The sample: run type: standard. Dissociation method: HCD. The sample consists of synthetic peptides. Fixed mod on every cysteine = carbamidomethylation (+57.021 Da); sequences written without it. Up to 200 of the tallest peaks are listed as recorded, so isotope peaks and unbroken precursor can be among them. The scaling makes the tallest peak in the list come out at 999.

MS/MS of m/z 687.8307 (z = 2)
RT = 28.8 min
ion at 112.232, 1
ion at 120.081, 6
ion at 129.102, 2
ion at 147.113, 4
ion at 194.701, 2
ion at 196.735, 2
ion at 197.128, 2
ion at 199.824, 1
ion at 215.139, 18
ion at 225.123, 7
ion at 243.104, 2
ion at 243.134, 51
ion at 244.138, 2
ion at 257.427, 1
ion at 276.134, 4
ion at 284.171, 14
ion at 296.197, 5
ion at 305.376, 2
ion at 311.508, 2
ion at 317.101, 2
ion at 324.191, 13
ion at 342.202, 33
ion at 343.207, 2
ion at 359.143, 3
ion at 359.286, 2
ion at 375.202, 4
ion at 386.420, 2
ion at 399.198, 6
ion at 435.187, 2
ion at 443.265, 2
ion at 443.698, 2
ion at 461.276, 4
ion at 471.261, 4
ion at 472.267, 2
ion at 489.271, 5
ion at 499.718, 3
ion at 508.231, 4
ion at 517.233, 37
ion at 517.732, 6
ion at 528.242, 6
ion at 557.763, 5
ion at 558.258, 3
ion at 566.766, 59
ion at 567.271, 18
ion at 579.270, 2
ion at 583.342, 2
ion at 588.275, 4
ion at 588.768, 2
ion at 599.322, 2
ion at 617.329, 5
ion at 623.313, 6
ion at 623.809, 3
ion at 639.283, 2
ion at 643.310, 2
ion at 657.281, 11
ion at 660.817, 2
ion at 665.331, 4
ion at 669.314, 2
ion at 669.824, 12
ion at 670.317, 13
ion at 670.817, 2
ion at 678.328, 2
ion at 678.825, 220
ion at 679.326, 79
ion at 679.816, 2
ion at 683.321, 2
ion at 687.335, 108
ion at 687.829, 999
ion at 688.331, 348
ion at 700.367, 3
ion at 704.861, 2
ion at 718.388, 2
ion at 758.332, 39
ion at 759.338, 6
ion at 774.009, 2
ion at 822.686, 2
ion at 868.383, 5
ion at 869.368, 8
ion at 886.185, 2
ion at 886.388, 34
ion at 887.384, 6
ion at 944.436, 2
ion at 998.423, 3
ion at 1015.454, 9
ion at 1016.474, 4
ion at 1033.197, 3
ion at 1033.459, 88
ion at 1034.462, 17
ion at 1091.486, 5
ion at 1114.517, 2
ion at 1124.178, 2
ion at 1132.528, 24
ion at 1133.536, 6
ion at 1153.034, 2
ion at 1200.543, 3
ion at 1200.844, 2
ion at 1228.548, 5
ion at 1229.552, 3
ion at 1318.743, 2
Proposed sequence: ELVFQTEEDHK 0.99
Mods: none; Formula: C60H91N15O22; Precursor error: +0.4 ppm; Observed mass: 1373.647 Da; Residues whose order the peaks leave open: none
Explained peaks: 147.113 -> y1 +K; 284.171 -> y2 +H; 399.198 -> y3 +D; 528.242 -> y4 +E; 657.281 -> y5 +E; 758.332 -> y6 +T; 886.388 -> y7 +Q; 443.698 -> y7^2; 1033.459 -> y8 +F; 517.233 -> y8^2; 1132.528 -> y9 +V; 566.766 -> y9^2; 623.313 -> y10^2 +L; 243.134 -> b2 +EL; 342.202 -> b3 +V; 489.271 -> b4 +F; 617.329 -> b5 +Q; 1091.486 -> b9; 1228.548 -> b10 +H; 129.102 -> y1-H2O; 868.383 -> y7-H2O; 869.368 -> y7-NH3; 435.187 -> y7-NH3^2; 1015.454 -> y8-H2O; 508.231 -> y8-H2O^2; 1114.517 -> y9-H2O; 557.763 -> y9-H2O^2; 225.123 -> b2-H2O; 324.191 -> b3-H2O; 471.261 -> b4-H2O; 599.322 -> b5-H2O; 700.367 -> b6-H2O; 215.139 -> a2; 461.276 -> a4; 678.825 -> p-H2O^2; 687.829 -> p^2; 276.134 -> int(FQ); 375.202 -> int(VFQ); 120.081 -> F immonium; 244.138 -> b2 iso1; 343.207 -> b3 iso1; 472.267 -> b4-H2O iso1; 517.732 -> y8^2 iso1; 567.271 -> y9^2 iso1; 623.809 -> y10^2 iso1; 679.326 -> p-H2O^2 iso1; 688.331 -> p^2 iso1; 759.338 -> y6 iso1; 887.384 -> y7 iso1; 1034.462 -> y8 iso1; 1133.536 -> y9 iso1; 1229.552 -> b10 iso1